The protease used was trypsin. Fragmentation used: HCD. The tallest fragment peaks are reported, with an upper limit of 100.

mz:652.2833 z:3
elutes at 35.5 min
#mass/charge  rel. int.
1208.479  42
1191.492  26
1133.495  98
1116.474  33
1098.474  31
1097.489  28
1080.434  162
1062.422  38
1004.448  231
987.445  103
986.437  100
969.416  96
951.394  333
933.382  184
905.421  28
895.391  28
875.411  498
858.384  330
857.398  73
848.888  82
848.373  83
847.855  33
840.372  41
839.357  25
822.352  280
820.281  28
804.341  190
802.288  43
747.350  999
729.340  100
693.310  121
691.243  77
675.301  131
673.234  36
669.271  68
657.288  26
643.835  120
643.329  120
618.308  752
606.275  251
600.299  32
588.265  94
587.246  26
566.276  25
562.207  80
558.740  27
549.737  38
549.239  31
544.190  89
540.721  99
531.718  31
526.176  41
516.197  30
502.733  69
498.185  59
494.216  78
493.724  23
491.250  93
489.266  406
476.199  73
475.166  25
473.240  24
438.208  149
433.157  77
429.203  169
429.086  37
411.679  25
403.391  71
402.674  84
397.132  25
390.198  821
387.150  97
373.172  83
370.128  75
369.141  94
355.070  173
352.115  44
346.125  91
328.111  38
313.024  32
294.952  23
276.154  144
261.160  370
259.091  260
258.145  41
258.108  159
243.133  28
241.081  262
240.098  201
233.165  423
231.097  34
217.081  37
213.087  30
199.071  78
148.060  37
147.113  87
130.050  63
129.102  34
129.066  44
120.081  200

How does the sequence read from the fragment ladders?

The precursor has m/z 652.2833 and charge 3+, which gives a neutral mass of 1953.828 Da.

y series, read from the C-terminus, starting from water plus a proton (19.018):
y1 147.113: +128.095 = K
y2 276.154: +129.041 = E
y4 489.266: +213.112 = a gap that may be G + R, or N + V (this step gives no order)
y5 618.308: +129.042 = E
y6 747.350: +129.042 = E
y7 875.411: +128.061 = Q
y8 1004.448: +129.037 = E
y9 1133.495: +129.047 = E
From the last y ion to the whole peptide (MH+): 821.34 = a gap, left open

b series, N-terminal residue first, counted from a proton (1.007):
b2 261.160: +260.153 = a gap that may be F + L/I (this step gives no order)
b3 390.198: +129.038 = E
b4 491.250: +101.052 = T
b5 606.275: +115.025 = D
b6 693.310: +87.035 = S
b7 822.352: +129.042 = E
b8 951.394: +129.042 = E
b9 1080.434: +129.040 = E
b10 1208.479: +128.045 = Q

These singly charged ions give only part of the sequence: {260.153}ETDSEEEQEE{213.112}EK.

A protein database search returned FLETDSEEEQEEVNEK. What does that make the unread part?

260.153 Da is FL, whose residues add up to 260.152.
213.112 Da is VN, whose residues add up to 213.111.
Total: 1953.833 Da calculated, 1953.828 Da from the precursor.

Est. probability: 0.99
Matched peaks: 120.081 [Imm-F], 129.102 [y1-H2O], 147.113 [y1], 199.071 [internal TD-H2O], 213.087 [internal ET-H2O], 217.081 [internal TD], 231.097 [internal ET], 233.165 [a2], 240.098 [internal EQ-H2O], 241.081 [internal EE-H2O], 243.133 [internal LE], 258.108 [internal EQ], 258.145 [y2-H2O], 259.091 [internal EE], 261.160 [b2], 276.154 [y2], 328.111 [internal ETD-H2O], 346.125 [internal ETD], 369.141 [internal EEQ-H2O], 373.172 [y3-NH3], 387.150 [internal EEQ], 390.198 [b3], 429.203 [y7-H2O++], 433.157 [internal ETDS], 438.208 [y7++], 473.240 [b4-H2O], 475.166 [internal SEEE], 489.266 [y4], 491.250 [b4], 493.724 [y8-H2O++], 494.216 [y8-NH3++], 502.733 [y8++], 516.197 [internal EEEQ], 558.740 [y9-NH3++], 588.265 [b5-H2O], 600.299 [y5-H2O], 606.275 [b5], 618.308 [y5], 693.310 [b6], 729.340 [y6-H2O], 747.350 [y6], 804.341 [b7-H2O], 822.352 [b7], 847.855 [y14++], 857.398 [y7-H2O], 858.384 [y7-NH3], 875.411 [y7], 895.391 [y15-H2O++], 933.382 [b8-H2O], 951.394 [b8], 986.437 [y8-H2O], 987.445 [y8-H2O isotope], 1004.448 [y8], 1062.422 [b9-H2O], 1080.434 [b9], 1116.474 [y9-NH3], 1133.495 [y9], 1208.479 [b10]